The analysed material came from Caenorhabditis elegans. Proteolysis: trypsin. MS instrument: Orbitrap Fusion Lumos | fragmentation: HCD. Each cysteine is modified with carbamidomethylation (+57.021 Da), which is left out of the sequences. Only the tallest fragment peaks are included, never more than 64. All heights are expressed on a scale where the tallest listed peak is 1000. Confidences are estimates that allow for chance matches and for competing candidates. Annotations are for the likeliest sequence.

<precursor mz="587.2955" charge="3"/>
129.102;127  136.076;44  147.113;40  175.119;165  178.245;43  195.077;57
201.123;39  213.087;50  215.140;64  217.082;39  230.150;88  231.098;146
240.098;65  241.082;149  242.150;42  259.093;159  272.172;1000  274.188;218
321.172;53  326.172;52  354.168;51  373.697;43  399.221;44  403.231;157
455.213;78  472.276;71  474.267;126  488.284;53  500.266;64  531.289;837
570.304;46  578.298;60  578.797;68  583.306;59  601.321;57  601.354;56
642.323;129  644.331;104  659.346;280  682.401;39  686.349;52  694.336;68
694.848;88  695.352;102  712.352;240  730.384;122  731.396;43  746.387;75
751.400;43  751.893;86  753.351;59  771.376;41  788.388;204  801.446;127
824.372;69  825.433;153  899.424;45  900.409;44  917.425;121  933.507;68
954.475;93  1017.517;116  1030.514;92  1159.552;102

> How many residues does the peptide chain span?
15 amino acid residues.

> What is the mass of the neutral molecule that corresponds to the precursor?
Mass (neutral) 1758.865 Da, computed as (m/z − 1.00728) × 3.

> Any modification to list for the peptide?
Nope.

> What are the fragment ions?
175.12  y1
274.19  y2
403.23  y3
474.27  y4
531.29  y5
659.35  y6
788.39  y7
917.43  y8
1030.51  y9
1159.55  y10
644.33  y11++
694.85  y12++
751.40  y13++
259.09  b2
601.32  b5
642.32  y6-NH3
321.17  y6-H2O++
899.42  y8-H2O
900.41  y8-NH3
686.35  y12-NH3++
241.08  b2-H2O
354.17  b3-H2O
455.21  b4-H2O
583.31  b5-H2O
712.35  b6-H2O
825.43  b7-H2O
954.48  b8-H2O
231.10  a2
215.14  int IT
230.15  int TK
472.28  int EITK
695.35  y12++ M+1

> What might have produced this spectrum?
{"EEITKEIEEQGAEVR": 0.99}

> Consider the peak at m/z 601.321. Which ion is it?
mz=601.321; ion=b5; description=the first 5 residues (EEITK), charge 1+